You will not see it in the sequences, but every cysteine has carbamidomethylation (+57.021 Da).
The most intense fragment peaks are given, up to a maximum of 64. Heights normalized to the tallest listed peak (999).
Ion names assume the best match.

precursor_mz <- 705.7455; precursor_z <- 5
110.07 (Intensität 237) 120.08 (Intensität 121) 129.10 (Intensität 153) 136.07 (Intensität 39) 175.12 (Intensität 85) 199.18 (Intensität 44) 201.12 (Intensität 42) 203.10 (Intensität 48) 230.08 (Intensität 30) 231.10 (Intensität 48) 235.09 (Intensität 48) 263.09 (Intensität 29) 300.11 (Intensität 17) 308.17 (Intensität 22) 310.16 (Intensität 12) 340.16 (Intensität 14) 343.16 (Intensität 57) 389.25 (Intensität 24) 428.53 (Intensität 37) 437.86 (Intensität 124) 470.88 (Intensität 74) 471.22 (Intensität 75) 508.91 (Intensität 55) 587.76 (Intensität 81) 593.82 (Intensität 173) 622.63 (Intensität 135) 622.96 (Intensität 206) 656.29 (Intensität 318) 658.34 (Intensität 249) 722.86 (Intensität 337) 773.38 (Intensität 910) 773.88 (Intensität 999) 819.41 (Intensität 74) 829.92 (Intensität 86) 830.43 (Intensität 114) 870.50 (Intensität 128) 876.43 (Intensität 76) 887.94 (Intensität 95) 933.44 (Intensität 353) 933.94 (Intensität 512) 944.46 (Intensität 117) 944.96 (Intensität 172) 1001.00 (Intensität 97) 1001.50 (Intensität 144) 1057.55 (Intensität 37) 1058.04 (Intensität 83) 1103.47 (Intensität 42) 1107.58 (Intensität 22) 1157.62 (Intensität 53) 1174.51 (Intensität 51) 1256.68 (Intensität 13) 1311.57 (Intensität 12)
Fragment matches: 175.12 -> y1 | 389.25 -> y3 | 870.50 -> y8 | 593.82 -> y10 2+ | 658.34 -> y11 2+ | 722.86 -> y12 2+ | 773.38 -> y13 2+ | 829.92 -> y14 2+ | 944.46 -> y16 2+ | 1001.00 -> y17 2+ | 1057.55 -> y18 2+ | 1103.47 -> b9 | 1174.51 -> b10 | 587.76 -> b10 2+ | 1311.57 -> b11 | 656.29 -> b11 2+ | 437.86 -> b11 3+ | 470.88 -> b12 3+ | 933.44 -> b16 2+ | 622.63 -> b16 3+ | 201.12 -> SL internal | 203.10 -> TE-CO internal | 230.08 -> ND internal | 231.10 -> TE internal | 308.17 -> AHV internal | 343.16 -> LND internal | 110.07 -> immonium H | 471.22 -> b12 3+ M+1 | 622.96 -> b16 3+ M+1 | 773.88 -> y13 2+ M+1 | 830.43 -> y14 2+ M+1 | 933.94 -> b16 2+ M+1 | 944.96 -> y16 2+ M+1 | 1001.50 -> y17 2+ M+1 | 1058.04 -> y18 2+ M+1
Candidate: KGEREEMQDAHVILNDITEECRPPSSLITR isolated at M+1
Chance of being right: 0.70
Also possible: KGEREEMQDAHVILN(deam)DITEECRPPSSLITR (prob. 0.05); something unlisted (prob. 0.25)
Neutral mass: 3523.691 Da (M+1 peak)

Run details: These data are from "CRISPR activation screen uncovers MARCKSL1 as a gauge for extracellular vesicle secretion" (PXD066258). Biological source: Homo sapiens. The study asks how cells balance plasma membrane budding and late endosome fusion in extracellular vesicle release, following up a CRISPRa screen that identified MARCKSL1 as a regulator of CD63 surface display. These runs are gel bands from TurboID proximity biotinylation pull-downs used to find MARCKSL1 interaction partners in human cells. TurboID streptavidin pull-down gel bands; reduction, alkylation, in-gel trypsin digestion. Digestion: trypsin. Fragmentation was done with HCD.